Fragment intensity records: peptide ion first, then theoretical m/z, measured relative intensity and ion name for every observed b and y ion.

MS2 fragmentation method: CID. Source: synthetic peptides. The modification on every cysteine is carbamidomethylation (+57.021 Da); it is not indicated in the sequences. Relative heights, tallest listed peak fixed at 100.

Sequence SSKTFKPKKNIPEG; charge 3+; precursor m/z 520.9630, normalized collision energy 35
175.071	3	b2
205.082	2	y2
276.145	1	b5++
302.135	33	y3
303.166	9	b3
329.182	1	y6++
340.192	2	b6++
393.229	1	y7++
404.214	12	b4
415.219	2	y4
441.756	31	y8++
452.766	23	b8++
529.262	1	y5
551.282	6	b5
573.835	4	b10++
579.338	19	y10++
629.861	46	y11++
630.377	100	b11++
657.357	9	y6
678.904	13	b12++
679.377	20	b6
693.909	44	y12++
737.425	6	y13++
743.425	7	b13++
776.430	1	b7
785.452	2	y7
882.504	9	y8
904.525	1	b8
1010.599	1	y9

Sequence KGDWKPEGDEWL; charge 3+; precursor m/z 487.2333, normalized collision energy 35
186.124	1	b2
244.119	1	b4++
301.151	2	b3
308.166	1	b5++
318.181	2	y2
421.214	8	b7++
447.224	1	y3
449.725	1	b8++
507.238	1	b9++
571.759	15	b10++
580.275	3	y9++
615.325	1	b5
619.272	1	y5
664.799	100	b11++
712.378	1	b6
748.315	1	y6
841.420	4	b7
845.368	1	y7
898.442	1	b8
973.463	1	y8
1013.469	1	b9
1142.511	1	b10

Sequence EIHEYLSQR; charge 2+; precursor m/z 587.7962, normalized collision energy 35
175.119	1	y1
243.134	1	b2
252.150	1	y4++
303.178	2	y2
336.653	1	b5++
380.193	10	b3
390.210	15	y3
466.733	100	y7++
503.294	13	y4
509.235	11	b4
523.275	24	y8++
666.357	29	y5
672.299	6	b5
785.383	8	b6
795.400	33	y6
872.415	1	b7
932.458	7	y7
1000.473	2	b8

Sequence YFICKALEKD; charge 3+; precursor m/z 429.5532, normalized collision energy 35
134.045	1	y1
196.095	1	y3++
252.637	1	y4++
262.140	2	y2
288.155	1	y5++
311.139	18	b2
352.203	4	y6++
356.678	1	b5++
391.182	6	y3
392.197	3	b6++
424.223	2	b3
432.218	1	y7++
448.739	1	b7++
488.760	100	y8++
504.266	4	y4
513.260	1	b8++
562.294	34	y9++
575.304	2	y5
577.307	3	b9++
584.254	1	b4
703.398	1	y6
712.349	1	b5
783.386	1	b6
863.429	1	y7
896.470	1	b7
1025.512	1	b8

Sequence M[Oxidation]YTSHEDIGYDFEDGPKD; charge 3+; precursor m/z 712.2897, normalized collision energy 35
262.140	2	y2
266.124	2	y5++
311.106	13	b2
359.193	9	y3
383.147	7	b6++
404.180	10	y7++
412.154	7	b3
416.214	22	y4
440.661	11	b7++
461.693	8	y8++
497.203	20	b8++
499.186	6	b4
525.714	25	b9++
531.241	27	y5
543.225	36	y9++
571.735	33	y10++
607.245	77	b10++
628.278	33	y11++
636.245	23	b5
660.284	54	y6
664.759	60	b11++
738.293	13	b12++
750.312	4	y13++
765.287	9	b6
802.814	13	b13++
807.352	60	y7
818.842	9	y14++
860.328	27	b14++
862.358	18	y15++
880.314	42	b7
888.838	24	b15++
912.882	56	y16++
922.379	100	y8
937.365	10	b16++
993.398	50	b8
994.413	64	y17++
1001.412	20	b17++
1050.420	41	b9
1085.442	30	y9
1142.464	45	y10
1213.483	12	b10
1255.548	4	y11
1328.510	6	b11
1475.578	1	b12

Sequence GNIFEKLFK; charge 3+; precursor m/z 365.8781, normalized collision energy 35
147.113	2	y1
172.072	18	b2
204.136	2	y3++
268.184	15	y4++
285.156	7	b3
294.181	17	y2
332.705	64	y5++
345.184	4	b6++
401.727	1	b7++
406.239	100	y6++
407.265	13	y3
432.224	1	b4
462.781	88	y7++
519.803	3	y8++
535.360	1	y4
561.267	1	b5
664.403	1	y5
689.362	1	b6
811.471	1	y6

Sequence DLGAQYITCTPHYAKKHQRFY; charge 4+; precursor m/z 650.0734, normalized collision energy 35
182.081	1	y1
229.118	5	b2
243.129	1	y3++
286.140	4	b3
307.158	1	y4++
329.150	1	y2
336.191	1	y7+++
357.177	5	b4
359.870	1	y8+++
375.688	1	y5++
414.224	1	y9+++
439.735	1	y6++
459.911	1	y10+++
485.235	5	b5
485.251	5	y3
492.262	1	y11+++
525.944	3	y12+++
539.301	1	y8++
573.943	2	b15+++
612.970	19	y14+++
613.309	19	y4
616.642	3	b16+++
650.665	1	y15+++
662.328	1	b17+++
679.314	1	b12++
689.362	1	y10++
705.014	15	b18+++
705.019	15	y16+++
737.889	6	y11++
747.706	25	y17+++
750.368	2	y5
761.383	4	b7
771.385	10	y18+++
788.413	4	y12++
790.392	100	y19+++
796.364	3	b14++
806.071	5	b20+++
860.412	2	b15++
862.430	1	b8
868.428	10	y13++
878.463	1	y6
918.952	7	y14++
924.459	2	b16++
975.494	2	y15++
1006.558	1	y7
1022.461	1	b9
1057.018	1	b18++
1057.025	1	y16++
1077.595	1	y8
1121.055	1	y17++
1123.509	1	b10
1156.573	1	y18++
1185.084	1	y19++
1208.603	1	b20++
1240.659	1	y9
1241.626	1	y20++
1474.770	1	y11

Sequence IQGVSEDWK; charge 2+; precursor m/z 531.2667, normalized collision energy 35
242.150	22	b2
289.134	1	y4++
299.171	4	b3
332.650	1	y5++
333.192	28	y2
382.185	2	y6++
398.240	6	b4
448.219	6	y3
474.725	16	y8++
485.272	3	b5
577.262	4	y4
614.314	3	b6
664.294	19	y5
729.341	25	b7
763.362	4	y6
820.384	100	y7
915.421	2	b8
948.442	4	y8

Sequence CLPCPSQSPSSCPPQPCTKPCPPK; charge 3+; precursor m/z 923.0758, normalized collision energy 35
274.122	2	b2
341.218	1	y3
371.175	1	b3
414.226	1	y7++
494.241	1	y8++
501.249	1	y4
531.205	4	b4
542.768	6	y9++
598.302	2	y5
628.258	1	b5
655.323	1	y11++
703.850	15	y12++
715.290	1	b6
726.397	1	y6
783.865	3	y13++
827.381	3	y14++
827.444	3	y7
843.349	3	b7
870.897	1	y15++
930.381	1	b8
962.939	17	y17++
987.475	1	y8
1026.969	2	y18++
1027.434	2	b9
1070.485	4	y19++
1084.528	6	y9
1085.463	2	b19++
1114.466	1	b10
1119.011	100	y20++
1133.989	1	b20++
1199.026	10	y21++
1201.498	1	b11
1212.586	1	y10
1214.005	1	b21++
1262.531	1	b22++
1304.095	1	y23++
1309.639	1	y11
1311.057	1	b23++
1361.528	3	b12
1406.692	2	y12
1458.581	1	b13
1555.634	1	b14
1653.755	1	y14
1683.692	1	b15
1837.839	1	y16